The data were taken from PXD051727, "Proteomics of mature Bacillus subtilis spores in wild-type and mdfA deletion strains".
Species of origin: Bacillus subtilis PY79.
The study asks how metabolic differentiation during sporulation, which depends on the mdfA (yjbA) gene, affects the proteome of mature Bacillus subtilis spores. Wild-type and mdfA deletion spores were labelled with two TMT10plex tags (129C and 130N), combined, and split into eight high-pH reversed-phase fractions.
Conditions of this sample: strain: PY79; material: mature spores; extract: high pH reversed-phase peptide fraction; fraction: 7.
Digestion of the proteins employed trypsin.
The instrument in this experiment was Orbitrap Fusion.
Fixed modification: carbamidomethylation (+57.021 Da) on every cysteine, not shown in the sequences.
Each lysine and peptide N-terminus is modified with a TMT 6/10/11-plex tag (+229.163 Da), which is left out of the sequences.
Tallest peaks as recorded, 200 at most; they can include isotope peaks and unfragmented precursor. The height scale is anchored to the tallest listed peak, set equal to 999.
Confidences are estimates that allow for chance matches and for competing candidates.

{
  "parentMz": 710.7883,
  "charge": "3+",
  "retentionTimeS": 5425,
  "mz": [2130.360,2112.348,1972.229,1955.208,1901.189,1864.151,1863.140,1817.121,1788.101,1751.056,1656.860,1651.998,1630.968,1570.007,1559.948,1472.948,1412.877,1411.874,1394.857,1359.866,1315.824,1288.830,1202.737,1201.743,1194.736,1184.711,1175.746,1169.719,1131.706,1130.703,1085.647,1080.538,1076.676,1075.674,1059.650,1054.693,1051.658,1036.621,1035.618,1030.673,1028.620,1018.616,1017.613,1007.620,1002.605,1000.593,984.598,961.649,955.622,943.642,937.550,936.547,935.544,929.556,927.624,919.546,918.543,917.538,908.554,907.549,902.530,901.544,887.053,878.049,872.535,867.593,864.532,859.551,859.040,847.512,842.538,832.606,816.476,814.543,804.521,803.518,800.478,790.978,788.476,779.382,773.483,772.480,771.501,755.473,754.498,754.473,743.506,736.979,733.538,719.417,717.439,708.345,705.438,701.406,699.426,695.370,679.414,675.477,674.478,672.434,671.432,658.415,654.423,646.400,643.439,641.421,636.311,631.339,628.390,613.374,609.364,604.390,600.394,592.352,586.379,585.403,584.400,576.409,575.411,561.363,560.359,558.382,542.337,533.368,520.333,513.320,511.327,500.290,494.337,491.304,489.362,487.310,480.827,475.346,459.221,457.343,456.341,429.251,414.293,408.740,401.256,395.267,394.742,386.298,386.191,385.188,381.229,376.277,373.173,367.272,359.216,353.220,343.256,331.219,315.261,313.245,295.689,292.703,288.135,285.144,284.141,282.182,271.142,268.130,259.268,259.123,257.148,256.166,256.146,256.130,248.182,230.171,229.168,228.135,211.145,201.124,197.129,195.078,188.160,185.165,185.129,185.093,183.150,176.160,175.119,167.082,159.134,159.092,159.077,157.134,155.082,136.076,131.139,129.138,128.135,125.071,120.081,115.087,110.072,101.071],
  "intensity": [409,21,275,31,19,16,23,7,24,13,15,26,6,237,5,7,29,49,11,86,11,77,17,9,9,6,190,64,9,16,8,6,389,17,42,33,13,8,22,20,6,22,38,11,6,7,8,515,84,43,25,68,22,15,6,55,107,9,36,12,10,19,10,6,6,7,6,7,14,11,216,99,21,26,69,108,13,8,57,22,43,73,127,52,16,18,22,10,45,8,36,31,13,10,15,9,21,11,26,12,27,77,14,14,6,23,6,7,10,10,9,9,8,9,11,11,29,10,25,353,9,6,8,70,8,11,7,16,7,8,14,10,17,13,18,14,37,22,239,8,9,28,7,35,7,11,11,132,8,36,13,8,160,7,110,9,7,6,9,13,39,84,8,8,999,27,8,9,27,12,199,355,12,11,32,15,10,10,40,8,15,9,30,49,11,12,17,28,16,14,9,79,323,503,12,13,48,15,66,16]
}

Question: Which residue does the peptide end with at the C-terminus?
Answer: Lysine, K.

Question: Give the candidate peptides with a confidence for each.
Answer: LAFPLAIVDEVKK
Confidence in the match: very strong

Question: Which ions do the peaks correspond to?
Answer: 376.277 y1, 733.538 y2, 367.272 y2 2+, 832.606 y3, 961.649 y4, 1076.676 y5, 1175.746 y6, 1288.830 y7, 1359.866 y8, 1472.948 y9, 736.979 y9 2+, 1570.007 y10, 859.040 y11 2+, 1788.101 y12, 343.256 b1, 414.293 b2, 561.363 b3, 658.415 b4, 771.501 b5, 842.538 b6, 955.622 b7, 1054.693 b8, 1169.719 b9, 878.049 b12 2+, 943.642 y4-H2O, 1059.650 y5-NH3, 671.432 y8-H2O 2+, 315.261 a1, 386.298 a2, 533.368 a3, 743.506 a5, 814.543 a6, 927.624 a7, 2130.360 precursor, 157.134 int. LA-CO, 183.150 int. PL-CO, 185.129 int. LA, 211.145 int. PL, 282.182 int. PLA, 395.267 int. PLAI, 429.251 int. AFPL, 494.337 int. PLAIV, 586.379 int. EVK, 609.364 int. PLAIVD, 701.406 int. DEVK, 120.081 F immonium, 230.171 intact tag, 128.135 reporter, 129.138 reporter, 131.139 reporter